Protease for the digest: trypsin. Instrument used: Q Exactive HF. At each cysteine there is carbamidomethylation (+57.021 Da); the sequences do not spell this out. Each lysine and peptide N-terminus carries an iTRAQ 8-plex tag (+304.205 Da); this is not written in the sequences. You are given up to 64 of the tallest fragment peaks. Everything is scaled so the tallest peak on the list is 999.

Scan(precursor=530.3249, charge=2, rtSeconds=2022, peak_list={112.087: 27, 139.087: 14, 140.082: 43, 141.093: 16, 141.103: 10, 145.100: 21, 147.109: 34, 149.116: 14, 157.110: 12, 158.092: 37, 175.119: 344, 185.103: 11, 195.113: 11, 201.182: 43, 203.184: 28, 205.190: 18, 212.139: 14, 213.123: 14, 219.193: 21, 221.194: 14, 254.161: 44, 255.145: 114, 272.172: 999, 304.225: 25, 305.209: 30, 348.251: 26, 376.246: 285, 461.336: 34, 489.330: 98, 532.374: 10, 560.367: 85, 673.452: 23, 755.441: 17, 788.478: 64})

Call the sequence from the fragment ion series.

For the precursor at m/z 530.3249 in charge state 2+, the neutral mass is 1058.635 Da.

Start at 1.007 (a proton) and follow the b series from the N-terminus:
b1 376.246: +375.239 = A with the terminal +304.21
b2 489.330: +113.084 = L/I
b3 560.367: +71.037 = A
b4 673.452: +113.085 = L/I
b5 788.478: +115.026 = D
From the last b ion to the whole peptide (MH+, less water): 253.15 = a gap that could be P + R

Combined: ALALD[253.15 Da]. These steps give only the mass of each gap. Read L as L or I.

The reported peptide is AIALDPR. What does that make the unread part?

PR accounts for the 253.15 gap (calc. 253.154).
The peptide's calculated mass is 1058.639 Da.

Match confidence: 99%
Marked peaks: y2 = 272.172, y1 = 175.119, b1 = 376.246, y2-NH3 = 255.145, b2 = 489.330, b3 = 560.367, b5 = 788.478, y2-H2O = 254.161, y1-NH3 = 158.092, a2 = 461.336, cleaved tag = 305.209, imm(R-NH3) = 112.087, a1 = 348.251, b4 = 673.452, a3 = 532.374